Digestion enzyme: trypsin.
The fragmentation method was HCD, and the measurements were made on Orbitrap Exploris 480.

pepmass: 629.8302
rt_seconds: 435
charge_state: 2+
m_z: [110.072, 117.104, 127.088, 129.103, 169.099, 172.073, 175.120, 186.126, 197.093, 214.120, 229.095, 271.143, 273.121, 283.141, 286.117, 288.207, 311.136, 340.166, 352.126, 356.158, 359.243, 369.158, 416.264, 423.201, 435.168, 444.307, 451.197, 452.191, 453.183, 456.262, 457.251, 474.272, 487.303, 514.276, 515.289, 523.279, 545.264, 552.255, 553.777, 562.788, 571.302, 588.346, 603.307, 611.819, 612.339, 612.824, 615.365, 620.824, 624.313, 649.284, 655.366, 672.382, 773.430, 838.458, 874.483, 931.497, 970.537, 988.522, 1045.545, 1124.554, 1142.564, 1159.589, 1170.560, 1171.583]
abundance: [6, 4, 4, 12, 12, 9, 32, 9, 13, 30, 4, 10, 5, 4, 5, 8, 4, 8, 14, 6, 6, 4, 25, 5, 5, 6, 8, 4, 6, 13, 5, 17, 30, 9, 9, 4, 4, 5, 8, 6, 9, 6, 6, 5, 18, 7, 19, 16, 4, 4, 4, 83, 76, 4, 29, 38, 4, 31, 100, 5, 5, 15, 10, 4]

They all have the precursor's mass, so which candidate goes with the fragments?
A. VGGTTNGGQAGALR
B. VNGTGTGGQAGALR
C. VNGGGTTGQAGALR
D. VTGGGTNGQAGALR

VNGGGTTGQAGALR, candidate C.

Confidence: very high, 99%
Identified fragments:
  175.120 y1
  288.207 y2
  359.243 y3
  416.264 y4
  487.303 y5
  615.365 y6
  672.382 y7
  773.430 y8
  874.483 y9
  931.497 y10
  988.522 y11
  1045.545 y12
  523.279 y12^2
  1159.589 y13
  214.120 b2
  271.143 b3
  457.251 y10-H2O^2
  514.276 y12-H2O^2
  1142.564 y13-NH3
  197.093 b2-NH3
  311.136 b4-NH3
  186.126 a2
  620.824 precursor-H2O^2
  172.073 internal-NG
  229.095 internal-NGG
  273.121 internal-GGGT
  286.117 internal-NGGG